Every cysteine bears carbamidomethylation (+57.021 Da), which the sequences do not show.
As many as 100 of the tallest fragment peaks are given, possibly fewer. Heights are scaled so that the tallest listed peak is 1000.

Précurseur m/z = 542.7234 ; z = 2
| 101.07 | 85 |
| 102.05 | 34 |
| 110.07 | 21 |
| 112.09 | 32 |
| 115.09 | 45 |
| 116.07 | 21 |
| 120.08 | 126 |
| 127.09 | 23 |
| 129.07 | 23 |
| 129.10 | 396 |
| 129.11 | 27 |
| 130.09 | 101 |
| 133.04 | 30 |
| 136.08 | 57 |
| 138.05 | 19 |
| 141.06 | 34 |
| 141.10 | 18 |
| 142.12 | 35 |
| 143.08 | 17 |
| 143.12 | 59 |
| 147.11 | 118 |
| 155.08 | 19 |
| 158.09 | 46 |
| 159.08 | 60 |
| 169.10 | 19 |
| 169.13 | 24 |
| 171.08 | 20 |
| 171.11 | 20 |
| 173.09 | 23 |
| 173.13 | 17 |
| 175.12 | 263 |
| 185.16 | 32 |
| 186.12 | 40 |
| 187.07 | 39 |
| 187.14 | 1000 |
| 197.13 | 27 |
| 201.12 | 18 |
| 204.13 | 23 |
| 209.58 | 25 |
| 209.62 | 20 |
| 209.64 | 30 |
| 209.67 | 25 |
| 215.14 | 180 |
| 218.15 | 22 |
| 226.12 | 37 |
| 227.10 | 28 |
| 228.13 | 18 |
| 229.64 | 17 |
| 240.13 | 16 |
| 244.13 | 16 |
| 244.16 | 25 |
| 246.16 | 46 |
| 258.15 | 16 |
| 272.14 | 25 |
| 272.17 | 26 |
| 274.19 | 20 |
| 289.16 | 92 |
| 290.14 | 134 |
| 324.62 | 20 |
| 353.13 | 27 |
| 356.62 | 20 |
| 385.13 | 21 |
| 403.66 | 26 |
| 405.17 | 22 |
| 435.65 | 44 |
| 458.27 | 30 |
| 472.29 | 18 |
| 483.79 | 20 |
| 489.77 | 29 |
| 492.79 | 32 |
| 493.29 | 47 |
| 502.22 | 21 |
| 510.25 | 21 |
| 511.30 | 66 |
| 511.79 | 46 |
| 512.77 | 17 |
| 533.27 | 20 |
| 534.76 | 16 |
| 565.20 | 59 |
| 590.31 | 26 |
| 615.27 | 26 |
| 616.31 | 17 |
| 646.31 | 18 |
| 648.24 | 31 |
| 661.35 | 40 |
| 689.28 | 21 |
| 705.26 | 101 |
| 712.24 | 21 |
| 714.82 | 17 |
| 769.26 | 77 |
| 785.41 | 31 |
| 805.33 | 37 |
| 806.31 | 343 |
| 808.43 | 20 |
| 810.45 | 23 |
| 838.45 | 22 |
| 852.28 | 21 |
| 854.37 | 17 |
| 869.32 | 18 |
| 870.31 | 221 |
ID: TITGM(+15.99)CN(+0.98)N(+0.98)R (confidence 0.99)
Modified residues: oxidation on M5, deamidation on N7 and deamidation on N8 | Theoretical neutral mass: 1083.4325 Da | Error: -0.2 ppm | Bond coverage: 7 of 8 | Neutral mass: 1083.432 Da | Order taken from the database: T1-I2
Fragment matches: 112.09 (imm(R-NH3)), 129.11 (imm(R)), 133.04 (imm(C(cam))), 158.09 (y1-NH3), 175.12 (y1), 187.14 (a2), 197.13 (b2-H2O), 215.14 (b2), 272.14 (y2-H2O), 290.14 (y2), 324.62 (y5-CH4SO++), 353.13 (y6-CH4SO++), 356.62 (y5++), 385.13 (y6++), 403.66 (y7-CH4SO++), 405.17 (y3), 435.65 (y7++), 565.20 (y4), 648.24 (y5-CH4SO), 705.26 (y6-CH4SO), 712.24 (y5), 769.26 (y6), 806.31 (y7-CH4SO), 870.31 (y7)

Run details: The sample analysed here came from Homo sapiens. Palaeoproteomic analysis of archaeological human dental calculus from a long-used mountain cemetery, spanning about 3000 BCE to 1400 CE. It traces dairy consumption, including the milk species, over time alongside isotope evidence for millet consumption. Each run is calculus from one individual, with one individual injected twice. Experimental condition: material: dental calculus; extract: EDTA demineralization, FASP tryptic digest. The proteins had been digested by trypsin. The measurements were made on Q Exactive HF.